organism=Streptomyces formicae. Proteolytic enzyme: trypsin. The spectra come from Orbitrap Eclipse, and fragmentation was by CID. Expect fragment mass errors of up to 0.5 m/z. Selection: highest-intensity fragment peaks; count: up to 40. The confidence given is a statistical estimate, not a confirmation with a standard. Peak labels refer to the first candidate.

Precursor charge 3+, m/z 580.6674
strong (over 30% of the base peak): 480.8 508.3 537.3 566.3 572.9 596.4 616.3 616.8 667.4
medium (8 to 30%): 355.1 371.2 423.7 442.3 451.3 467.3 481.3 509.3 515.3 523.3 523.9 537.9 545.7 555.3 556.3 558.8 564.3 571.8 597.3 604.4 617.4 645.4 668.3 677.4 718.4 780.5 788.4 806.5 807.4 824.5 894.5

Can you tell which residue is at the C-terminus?
That is arginine (R).

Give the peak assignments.
371.2: y3+ +PVR
596.4: y5+ +PQ
667.4: y6+ +A
780.5: y7+ +L
894.5: y8+ +N
442.3: b1+ +[TMTpro]-H
555.3: b2+ +I
718.4: b3+ +Y
423.7: b4++ +Q
480.8: b5++ +N
537.3: b6++ +L
572.9: b7++ +A
597.3: y5+ isotope
668.3: y6+ isotope

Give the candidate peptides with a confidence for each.
[TMTpro]-HIYQNLAPQPVR (prob. 0.99)

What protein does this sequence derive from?
Betaine aldehyde dehydrogenase (KY5_4920, A0A291QEF3), residues 494 to 505.